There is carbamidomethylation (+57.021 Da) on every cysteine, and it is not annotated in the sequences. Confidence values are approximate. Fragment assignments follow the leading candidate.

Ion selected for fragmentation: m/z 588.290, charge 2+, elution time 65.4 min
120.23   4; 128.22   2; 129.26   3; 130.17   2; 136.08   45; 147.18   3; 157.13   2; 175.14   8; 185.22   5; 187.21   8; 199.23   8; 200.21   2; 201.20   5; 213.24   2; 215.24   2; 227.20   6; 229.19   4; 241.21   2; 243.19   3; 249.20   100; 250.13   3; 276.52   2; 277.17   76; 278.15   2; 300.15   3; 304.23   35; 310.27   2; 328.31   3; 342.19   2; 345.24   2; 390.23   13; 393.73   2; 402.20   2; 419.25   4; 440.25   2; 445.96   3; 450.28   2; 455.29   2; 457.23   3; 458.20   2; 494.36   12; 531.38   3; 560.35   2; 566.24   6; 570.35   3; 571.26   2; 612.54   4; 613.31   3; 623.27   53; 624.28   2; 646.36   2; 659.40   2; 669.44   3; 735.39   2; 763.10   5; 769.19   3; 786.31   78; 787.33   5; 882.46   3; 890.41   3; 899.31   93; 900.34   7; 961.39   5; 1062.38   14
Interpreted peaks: 136.08 is imm(Y) | 157.13 is y1-H2O | 175.14 is y1 | 249.20 is a2 | 277.17 is b2 | 304.23 is y2 | 390.23 is b3 | 402.20 is y3-NH3 | 419.25 is y3 | 566.24 is y4 | 623.27 is y5 | 624.28 is y5 isotope | 786.31 is y6 | 787.33 is y6 isotope | 882.46 is y7-NH3 | 899.31 is y7 | 900.34 is y7 isotope | 1062.38 is y8
Proposed peptide: LYLYGFDER, 99%
Mods: none | Molecular formula: C56H78N12O16 | Share of listed intensity explained: 78% | Bonds covered: 8 of 8 | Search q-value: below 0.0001 | Taxon: Salmonella phage | Order taken from the database: none

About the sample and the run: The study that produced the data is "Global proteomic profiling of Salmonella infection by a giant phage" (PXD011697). Species of origin: Salmonella phage SPN3US. Proteins were proteolysed with trypsin. The mass spectrometer used for acquisition was Orbitrap Fusion Lumos. The fragment scans are low resolution (about ±0.5 m/z).